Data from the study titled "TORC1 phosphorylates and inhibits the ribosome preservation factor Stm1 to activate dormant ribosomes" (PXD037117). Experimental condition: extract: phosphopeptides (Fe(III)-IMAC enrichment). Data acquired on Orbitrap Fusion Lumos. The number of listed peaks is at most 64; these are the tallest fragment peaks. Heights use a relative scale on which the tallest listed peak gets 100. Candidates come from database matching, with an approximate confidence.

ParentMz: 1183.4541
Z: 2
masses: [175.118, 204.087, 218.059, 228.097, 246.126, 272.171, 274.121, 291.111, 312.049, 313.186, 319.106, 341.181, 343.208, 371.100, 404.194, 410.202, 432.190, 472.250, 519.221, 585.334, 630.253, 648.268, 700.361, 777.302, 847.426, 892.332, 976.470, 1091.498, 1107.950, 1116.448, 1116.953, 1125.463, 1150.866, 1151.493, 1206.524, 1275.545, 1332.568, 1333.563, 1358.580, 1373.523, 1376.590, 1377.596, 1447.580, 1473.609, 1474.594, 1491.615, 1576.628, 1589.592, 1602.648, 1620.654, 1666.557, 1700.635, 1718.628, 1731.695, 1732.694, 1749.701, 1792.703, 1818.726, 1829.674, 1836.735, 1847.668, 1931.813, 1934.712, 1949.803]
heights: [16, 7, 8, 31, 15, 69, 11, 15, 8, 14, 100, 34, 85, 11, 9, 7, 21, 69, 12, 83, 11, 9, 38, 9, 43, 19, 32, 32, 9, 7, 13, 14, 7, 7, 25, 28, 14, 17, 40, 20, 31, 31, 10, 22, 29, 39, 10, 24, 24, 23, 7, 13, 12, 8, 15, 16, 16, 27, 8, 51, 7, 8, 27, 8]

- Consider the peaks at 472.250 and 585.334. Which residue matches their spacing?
  The two peaks differ by 113.084; this matches leucine or isoleucine (L/I), residue mass 113.084.

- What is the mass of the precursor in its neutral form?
  Evaluating 2 × (m/z − 1.00728) gives 2364.894 Da.

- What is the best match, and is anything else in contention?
  TGC(cam)ISEEDTS(ph)DDEFDIEAPR [very strong, 99%]

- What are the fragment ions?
  y1 175.118
y2 272.171
y3 343.208
y4 472.250
y5 585.334
y6 700.361
y7 847.426
y8 976.470
y9 1091.498
y10 1206.524
y11 1373.523
y13 1589.592
y14 1718.628
y15 1847.668
y16 1934.712
b3 319.106
b4 432.190
b5 519.221
b6 648.268
b7 777.302
b8 892.332
y11-H3PO4 1275.545
y12-H3PO4 1376.590
y13-H3PO4 1491.615
y14-H3PO4 1620.654
y14-H2O 1700.635
y15-H3PO4 1749.701
y15-H2O 1829.674
y16-H3PO4 1836.735
y17-H3PO4 1949.803
b6-H2O 630.253
a3 291.111
a4 404.194
int(GC(cam)) 218.059
int(C(cam)I-CO) 246.126
int(C(cam)I) 274.121
y12-H3PO4 isotope 1377.596

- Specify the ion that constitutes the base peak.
  The peak at m/z 319.106 is b3: the first 3 residues (TGC), charge 1+.

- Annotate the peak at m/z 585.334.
  m/z: 585.334 | Ion: y5 | Description: the last 5 residues (IEAPR), charge 1+

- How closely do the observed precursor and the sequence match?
  Compared with the calculated m/z (1183.4543), the error amounts to -0.2 ppm.

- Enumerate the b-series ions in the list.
  b3, b4, b5, b6, b7 and b8.